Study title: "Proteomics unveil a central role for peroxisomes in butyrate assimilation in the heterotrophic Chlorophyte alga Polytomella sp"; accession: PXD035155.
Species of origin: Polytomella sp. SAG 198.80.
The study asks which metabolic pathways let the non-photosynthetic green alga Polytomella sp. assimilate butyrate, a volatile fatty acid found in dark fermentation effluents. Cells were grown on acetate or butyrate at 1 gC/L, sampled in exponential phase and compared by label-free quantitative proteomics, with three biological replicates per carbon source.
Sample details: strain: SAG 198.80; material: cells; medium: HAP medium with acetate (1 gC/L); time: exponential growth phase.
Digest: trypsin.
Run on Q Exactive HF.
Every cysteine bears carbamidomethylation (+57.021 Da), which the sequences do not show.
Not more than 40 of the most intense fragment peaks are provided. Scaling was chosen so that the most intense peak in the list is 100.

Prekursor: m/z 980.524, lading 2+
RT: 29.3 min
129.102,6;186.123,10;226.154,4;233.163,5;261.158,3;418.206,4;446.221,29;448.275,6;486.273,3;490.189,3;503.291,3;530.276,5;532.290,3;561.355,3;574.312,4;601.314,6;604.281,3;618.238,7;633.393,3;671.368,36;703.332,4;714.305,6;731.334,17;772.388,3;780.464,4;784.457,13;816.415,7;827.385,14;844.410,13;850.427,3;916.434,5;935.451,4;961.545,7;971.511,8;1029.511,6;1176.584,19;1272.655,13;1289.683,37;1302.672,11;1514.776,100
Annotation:
int GK: 186.12
int KP: 226.15
a2: 233.16
b2: 261.16
y5: 446.22
int PDNY: 490.19
y6: 574.31
y7: 671.37
int PDNYQL: 731.33
b7: 772.39
y8: 784.46
b8: 935.45
p-H2O²⁺: 971.51
b10: 1176.58
b11-NH3: 1272.66
b11: 1289.68
y12: 1302.67
y14: 1514.78
Matches:
#1 FLGKPDNYQLLPKPASTA (confidence 90%)
Modifications: none; Elemental formula: C91H142N22O26; Backbone bonds with an ion: 9 of 17; From protein: FAD-binding domain-containing protein (PPAR00522_LOCUS5801, A0A7S0UUD0)